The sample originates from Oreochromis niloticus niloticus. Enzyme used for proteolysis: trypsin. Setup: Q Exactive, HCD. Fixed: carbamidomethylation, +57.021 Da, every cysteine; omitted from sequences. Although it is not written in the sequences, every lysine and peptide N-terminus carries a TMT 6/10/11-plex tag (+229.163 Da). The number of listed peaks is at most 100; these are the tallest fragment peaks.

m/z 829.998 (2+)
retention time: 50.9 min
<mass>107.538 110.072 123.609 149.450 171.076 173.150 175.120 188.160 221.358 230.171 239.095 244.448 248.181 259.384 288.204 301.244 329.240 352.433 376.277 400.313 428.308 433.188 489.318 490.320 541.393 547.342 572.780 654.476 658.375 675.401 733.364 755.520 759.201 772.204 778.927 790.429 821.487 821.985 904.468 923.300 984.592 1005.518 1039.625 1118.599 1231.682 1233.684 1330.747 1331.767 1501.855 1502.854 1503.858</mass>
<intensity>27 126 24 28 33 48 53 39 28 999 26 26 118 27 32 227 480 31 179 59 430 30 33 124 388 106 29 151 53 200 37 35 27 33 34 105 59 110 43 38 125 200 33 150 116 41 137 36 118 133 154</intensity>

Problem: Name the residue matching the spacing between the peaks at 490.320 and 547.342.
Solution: The residue mass of glycine (G) is 57.021, which matches the gap of 57.022.

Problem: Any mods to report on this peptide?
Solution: None to report.

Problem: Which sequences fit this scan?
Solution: VVLLTNDQGNK
Est. probability: 99%

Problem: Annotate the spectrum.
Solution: y1 = 376.277; y2 = 490.320; y3 = 547.342; y4 = 675.401; y5 = 790.429; y6 = 904.468; y7 = 1005.518; y8 = 1118.599; y9 = 1231.682; y10 = 1330.747; b1 = 329.240; b2 = 428.308; b3 = 541.393; b4 = 654.476; b5 = 755.520; b7 = 984.592; y4-NH3 = 658.375; a1 = 301.244; a2 = 400.313; precursor-NH3^2 = 821.487; cleaved tag = 230.171; precursor-NH3^2 13C = 821.985

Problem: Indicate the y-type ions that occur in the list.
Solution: y1, y2, y3, y4, y5, y6, y7, y8, y9 and y10.

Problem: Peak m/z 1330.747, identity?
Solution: m/z 1330.747 is y10: the last 10 residues (VLLTNDQGNK), charge 1+.